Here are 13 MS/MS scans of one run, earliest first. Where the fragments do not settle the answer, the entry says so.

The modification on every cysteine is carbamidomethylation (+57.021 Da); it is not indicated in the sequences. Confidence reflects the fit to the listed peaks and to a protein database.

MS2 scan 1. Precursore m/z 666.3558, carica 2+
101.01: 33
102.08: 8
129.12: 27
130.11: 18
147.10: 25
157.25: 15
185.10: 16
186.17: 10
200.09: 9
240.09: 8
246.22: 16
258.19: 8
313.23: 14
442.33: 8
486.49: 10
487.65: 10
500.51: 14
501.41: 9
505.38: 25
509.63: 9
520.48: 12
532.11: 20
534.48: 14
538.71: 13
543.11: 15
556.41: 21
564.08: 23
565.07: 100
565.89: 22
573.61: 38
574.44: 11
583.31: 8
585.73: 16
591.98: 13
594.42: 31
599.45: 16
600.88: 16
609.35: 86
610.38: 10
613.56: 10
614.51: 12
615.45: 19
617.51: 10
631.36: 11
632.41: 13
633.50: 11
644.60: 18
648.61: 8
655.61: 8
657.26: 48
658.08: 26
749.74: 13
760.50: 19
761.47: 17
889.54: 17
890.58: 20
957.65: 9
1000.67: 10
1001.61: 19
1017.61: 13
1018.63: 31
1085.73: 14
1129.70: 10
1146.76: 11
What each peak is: none made
Peptide call: not identified

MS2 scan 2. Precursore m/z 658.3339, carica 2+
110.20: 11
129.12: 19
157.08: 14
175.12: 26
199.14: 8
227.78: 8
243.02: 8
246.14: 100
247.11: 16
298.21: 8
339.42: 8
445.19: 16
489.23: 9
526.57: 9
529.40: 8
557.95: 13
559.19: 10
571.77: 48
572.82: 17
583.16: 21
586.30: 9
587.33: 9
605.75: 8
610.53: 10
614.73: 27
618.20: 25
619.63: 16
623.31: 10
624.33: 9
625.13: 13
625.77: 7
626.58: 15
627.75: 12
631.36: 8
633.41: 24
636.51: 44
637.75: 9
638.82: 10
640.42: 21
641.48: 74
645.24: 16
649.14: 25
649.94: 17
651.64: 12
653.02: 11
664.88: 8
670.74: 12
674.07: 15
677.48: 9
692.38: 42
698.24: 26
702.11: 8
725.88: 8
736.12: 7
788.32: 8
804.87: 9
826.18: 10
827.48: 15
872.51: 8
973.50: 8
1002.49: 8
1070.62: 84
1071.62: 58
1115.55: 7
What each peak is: 157.08 -> a2 or y1-H2O | 175.12 -> y1 | 246.14 -> y2 | 298.21 -> b3 | 445.19 -> y7++ | 489.23 -> y4 | 571.77 -> b10++ | 583.16 -> b5 | 618.20 -> y5 | 649.14 -> prec-H2O++ | 698.24 -> b6 | 827.48 -> b7 | 872.51 -> y7-NH3 | 1070.62 -> b9 | 1071.62 -> b9 M+1
Peptide call: ALIERDEQDAR (prob. 95%)
Modifications: none
Order not shown by the fragments: A1-I3, Q8-D9

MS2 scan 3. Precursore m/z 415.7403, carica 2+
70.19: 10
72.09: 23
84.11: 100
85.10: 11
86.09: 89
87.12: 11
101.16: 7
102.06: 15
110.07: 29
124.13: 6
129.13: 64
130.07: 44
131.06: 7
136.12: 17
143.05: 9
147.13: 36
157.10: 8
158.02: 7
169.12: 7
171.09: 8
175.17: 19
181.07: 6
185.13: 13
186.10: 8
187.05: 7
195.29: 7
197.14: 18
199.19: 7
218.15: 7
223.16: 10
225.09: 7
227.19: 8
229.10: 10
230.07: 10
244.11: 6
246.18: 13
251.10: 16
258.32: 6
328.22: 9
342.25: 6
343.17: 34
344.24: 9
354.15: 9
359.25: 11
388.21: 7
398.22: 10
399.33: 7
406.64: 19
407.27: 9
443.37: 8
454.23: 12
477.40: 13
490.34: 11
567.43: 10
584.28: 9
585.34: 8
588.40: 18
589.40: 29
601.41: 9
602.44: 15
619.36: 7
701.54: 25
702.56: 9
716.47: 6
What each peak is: 72.09 -> imm. V | 86.09 -> imm. L/I | 102.06 -> a1 | 157.10 -> y1-H2O | 175.17 -> y1 | 229.10 -> b2 | 246.18 -> y2 | 359.25 -> y3 | 406.64 -> prec-H2O++ | 454.23 -> b4-H2O | 567.43 -> b5-H2O | 602.44 -> y5 | 701.54 -> y6 | 702.56 -> y6 M+1
Peptide call: EVDKLAR (prob. 80%)

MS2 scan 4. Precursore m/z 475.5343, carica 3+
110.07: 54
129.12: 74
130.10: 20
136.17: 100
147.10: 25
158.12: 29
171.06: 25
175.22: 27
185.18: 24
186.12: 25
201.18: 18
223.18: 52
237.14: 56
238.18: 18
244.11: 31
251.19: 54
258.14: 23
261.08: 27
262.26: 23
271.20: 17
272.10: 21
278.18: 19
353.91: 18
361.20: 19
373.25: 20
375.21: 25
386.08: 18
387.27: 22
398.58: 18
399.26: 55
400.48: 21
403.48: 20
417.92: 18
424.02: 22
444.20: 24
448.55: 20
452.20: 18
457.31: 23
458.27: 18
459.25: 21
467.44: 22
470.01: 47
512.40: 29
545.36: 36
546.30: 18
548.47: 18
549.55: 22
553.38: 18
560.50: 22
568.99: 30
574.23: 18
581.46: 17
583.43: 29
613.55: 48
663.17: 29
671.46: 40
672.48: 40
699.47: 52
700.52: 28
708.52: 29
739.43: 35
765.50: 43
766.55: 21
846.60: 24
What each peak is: none made
Peptide call: no peptide assigned

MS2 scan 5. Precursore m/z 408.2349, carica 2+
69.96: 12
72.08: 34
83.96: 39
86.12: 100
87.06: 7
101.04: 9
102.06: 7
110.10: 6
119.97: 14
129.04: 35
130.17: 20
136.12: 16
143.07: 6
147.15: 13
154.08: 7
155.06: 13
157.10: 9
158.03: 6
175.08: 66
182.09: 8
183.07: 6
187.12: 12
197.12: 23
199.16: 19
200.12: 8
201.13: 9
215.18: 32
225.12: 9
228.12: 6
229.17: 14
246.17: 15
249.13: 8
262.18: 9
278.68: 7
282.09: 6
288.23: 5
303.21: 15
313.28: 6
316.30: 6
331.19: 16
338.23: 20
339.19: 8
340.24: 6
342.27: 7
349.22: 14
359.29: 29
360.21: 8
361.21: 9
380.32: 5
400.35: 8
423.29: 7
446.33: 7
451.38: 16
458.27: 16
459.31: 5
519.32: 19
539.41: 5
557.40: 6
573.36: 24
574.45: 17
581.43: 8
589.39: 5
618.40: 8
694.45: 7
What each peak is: 72.08 -> imm. V | 86.12 -> imm. L/I | 157.10 -> y1-H2O | 175.08 -> y1 | 215.18 -> a2 | 225.12 -> b2-H2O | 228.12 -> y2-H2O | 229.17 -> y2-NH3 | 246.17 -> y2 | 342.27 -> y3-NH3 | 359.29 -> y3 | 360.21 -> y3 M+1 | 458.27 -> y4 | 459.31 -> y4 M+1 | 573.36 -> y5
Peptide call: ELDVIAR (prob. 90%)
Modifications: none
Order not shown by the fragments: E1-L2

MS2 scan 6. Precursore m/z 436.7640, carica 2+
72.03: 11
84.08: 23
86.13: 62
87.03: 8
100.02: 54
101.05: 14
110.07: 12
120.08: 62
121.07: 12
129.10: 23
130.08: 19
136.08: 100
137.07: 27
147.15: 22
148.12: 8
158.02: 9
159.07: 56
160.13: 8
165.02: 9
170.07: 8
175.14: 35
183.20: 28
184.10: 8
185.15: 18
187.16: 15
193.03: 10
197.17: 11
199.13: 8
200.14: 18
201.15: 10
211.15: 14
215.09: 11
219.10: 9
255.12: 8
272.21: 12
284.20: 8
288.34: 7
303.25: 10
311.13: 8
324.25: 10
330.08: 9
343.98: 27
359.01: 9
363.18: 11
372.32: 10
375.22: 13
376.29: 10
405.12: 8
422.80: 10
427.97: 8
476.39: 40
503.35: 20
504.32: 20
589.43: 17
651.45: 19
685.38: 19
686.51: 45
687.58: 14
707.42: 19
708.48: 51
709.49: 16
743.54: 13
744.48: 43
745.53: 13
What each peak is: none made
Peptide call: no reliable match

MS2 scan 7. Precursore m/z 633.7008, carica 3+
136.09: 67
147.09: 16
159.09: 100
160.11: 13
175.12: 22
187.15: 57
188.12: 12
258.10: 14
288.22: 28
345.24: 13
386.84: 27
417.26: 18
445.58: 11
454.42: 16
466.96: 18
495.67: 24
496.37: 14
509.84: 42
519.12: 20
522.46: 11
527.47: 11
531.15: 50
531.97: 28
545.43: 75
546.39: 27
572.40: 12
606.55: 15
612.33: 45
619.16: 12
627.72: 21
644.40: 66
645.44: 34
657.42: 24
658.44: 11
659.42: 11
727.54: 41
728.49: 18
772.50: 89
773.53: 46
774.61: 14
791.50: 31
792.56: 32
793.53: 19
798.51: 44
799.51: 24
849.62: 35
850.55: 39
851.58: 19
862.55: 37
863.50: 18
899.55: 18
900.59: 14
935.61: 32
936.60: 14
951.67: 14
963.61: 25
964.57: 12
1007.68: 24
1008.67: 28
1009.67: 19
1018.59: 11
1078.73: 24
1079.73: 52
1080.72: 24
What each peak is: 147.09 -> a2 | 175.12 -> y1 or b2 | 288.22 -> y2 | 644.40 -> y6
Peptide call: SSRQSVKRPAASSGLVLR (prob. 65%)

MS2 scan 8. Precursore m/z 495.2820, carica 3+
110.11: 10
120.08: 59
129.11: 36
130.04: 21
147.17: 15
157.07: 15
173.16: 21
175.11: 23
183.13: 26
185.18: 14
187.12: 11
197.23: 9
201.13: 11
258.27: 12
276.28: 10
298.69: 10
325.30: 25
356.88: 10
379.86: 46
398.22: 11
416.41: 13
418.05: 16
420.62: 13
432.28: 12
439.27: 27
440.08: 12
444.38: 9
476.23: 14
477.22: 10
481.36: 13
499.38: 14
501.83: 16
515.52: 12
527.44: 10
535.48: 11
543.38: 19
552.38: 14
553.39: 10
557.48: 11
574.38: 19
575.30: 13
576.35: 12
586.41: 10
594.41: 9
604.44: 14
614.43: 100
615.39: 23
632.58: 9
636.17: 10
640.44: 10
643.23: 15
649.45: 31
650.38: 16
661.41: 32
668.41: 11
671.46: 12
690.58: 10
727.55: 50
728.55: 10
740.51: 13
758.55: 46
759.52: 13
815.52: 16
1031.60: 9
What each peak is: none made
Peptide call: unknown

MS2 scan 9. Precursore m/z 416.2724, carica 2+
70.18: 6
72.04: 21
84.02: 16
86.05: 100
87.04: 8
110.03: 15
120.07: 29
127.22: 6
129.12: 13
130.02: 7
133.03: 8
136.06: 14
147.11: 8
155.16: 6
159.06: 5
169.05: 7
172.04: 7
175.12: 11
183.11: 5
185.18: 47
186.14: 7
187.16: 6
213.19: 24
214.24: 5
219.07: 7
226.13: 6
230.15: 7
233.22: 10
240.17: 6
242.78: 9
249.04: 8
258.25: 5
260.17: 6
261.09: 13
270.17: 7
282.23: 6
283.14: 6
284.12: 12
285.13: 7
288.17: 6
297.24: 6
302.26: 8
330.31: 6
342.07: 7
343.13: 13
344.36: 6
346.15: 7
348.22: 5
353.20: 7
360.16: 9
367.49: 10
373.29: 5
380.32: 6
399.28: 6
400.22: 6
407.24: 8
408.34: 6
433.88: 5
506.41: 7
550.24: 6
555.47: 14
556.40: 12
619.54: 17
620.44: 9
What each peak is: 72.04 -> imm. V | 129.12 -> y1-H2O | 147.11 -> y1 | 185.18 -> a2 | 213.19 -> b2 | 260.17 -> y2 | 506.41 -> y4 | 619.54 -> y5 | 620.44 -> y5 M+1
Peptide call: LVLVM(+15.99)LK (prob. 95%)
Modifications: oxidation on M5
Order not shown by the fragments: L1-V2, V4-M5

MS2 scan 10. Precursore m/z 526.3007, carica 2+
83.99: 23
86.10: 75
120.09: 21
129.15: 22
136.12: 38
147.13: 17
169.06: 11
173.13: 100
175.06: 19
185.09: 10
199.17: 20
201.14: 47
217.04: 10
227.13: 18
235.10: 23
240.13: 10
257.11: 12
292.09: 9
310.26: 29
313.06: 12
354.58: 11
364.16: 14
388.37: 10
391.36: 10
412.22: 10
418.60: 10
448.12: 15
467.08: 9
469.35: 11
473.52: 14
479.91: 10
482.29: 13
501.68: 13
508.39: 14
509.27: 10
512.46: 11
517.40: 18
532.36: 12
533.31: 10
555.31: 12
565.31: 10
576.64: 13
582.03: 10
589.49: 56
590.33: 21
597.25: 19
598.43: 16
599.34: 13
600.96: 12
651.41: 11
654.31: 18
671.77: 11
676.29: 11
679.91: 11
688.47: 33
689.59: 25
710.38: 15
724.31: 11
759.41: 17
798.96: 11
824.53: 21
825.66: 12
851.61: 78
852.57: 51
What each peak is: 86.10 -> imm. L/I | 120.09 -> imm. F | 136.12 -> imm. Y | 173.13 -> a2 | 175.06 -> y1 | 201.14 -> b2 | 364.16 -> b3 | 517.40 -> prec-H2O++ | 532.36 -> y4 | 589.49 -> y5 | 590.33 -> y5 M+1 | 688.47 -> y6 | 851.61 -> y7 | 852.57 -> y7 M+1
Peptide call: TVYVGPFIR (prob. 80%)

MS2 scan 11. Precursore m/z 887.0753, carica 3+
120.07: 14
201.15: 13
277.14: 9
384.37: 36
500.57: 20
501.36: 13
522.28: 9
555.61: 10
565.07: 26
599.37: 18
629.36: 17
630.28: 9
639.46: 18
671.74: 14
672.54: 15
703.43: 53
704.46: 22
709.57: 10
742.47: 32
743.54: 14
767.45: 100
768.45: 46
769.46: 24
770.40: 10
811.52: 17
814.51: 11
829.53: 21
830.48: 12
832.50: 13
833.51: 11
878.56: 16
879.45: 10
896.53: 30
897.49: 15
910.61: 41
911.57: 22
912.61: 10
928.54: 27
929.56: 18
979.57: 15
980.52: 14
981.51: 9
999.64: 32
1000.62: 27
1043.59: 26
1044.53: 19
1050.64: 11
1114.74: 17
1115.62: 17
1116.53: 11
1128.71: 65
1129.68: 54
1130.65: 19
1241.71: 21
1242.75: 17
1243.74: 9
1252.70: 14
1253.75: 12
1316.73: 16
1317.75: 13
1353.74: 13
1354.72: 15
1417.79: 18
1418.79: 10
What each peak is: none made
Peptide call: no peptide assigned

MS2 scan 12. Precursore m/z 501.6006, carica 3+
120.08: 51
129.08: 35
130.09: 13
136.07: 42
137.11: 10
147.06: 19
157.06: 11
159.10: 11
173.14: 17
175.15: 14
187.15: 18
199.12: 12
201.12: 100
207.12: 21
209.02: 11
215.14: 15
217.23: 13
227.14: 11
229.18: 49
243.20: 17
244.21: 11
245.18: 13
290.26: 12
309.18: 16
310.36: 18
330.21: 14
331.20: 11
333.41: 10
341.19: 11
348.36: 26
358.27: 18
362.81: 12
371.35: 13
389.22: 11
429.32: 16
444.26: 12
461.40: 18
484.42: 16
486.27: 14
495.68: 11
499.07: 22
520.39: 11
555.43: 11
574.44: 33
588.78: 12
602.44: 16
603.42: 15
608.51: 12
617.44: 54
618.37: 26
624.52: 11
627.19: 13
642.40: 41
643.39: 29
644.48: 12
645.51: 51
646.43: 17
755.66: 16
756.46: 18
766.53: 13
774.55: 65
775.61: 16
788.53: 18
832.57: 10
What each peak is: none made
Peptide call: unassigned

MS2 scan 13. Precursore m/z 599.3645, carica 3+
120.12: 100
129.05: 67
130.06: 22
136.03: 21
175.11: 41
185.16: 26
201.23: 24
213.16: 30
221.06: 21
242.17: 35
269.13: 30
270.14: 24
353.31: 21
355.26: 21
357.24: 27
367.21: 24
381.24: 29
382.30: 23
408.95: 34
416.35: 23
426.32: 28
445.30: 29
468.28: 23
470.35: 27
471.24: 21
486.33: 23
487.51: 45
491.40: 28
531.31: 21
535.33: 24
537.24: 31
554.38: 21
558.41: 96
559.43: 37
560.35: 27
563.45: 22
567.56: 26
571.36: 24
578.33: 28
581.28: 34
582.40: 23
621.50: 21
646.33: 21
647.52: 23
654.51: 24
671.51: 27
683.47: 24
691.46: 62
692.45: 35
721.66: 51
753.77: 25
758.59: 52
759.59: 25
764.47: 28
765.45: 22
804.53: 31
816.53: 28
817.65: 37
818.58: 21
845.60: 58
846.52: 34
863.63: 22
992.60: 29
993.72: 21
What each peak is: 120.12 -> imm. F | 175.11 -> y1 | 242.17 -> b2 | 355.26 -> b3 | 416.35 -> y3 | 470.35 -> y4-NH3 | 487.51 -> y4 | 531.31 -> b5-H2O | 558.41 -> y5 | 559.43 -> y5 M+1 | 563.45 -> b11++ | 654.51 -> y6-NH3 | 671.51 -> y6 | 691.46 -> b7 | 692.45 -> b7 M+1 | 721.66 -> y14++ | 758.59 -> y7 | 759.59 -> y7 M+1 | 804.53 -> b8 | 845.60 -> y8 | 846.52 -> y8 M+1 | 992.60 -> y9 | 993.72 -> y9 M+1
Peptide call: LKIPPAALFSSIAALQR (prob. 99%)
Modifications: none
Order not shown by the fragments: L1-K2, P4-A7, L15-Q16

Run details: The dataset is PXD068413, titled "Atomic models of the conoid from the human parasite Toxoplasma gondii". Sample organism: Toxoplasma gondii. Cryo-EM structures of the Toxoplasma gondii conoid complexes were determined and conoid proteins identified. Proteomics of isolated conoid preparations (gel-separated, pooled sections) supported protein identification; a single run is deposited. Digested with trypsin. The measurements were made on Orbitrap Eclipse. Fragment masses are of low resolution, good to about 0.5 m/z.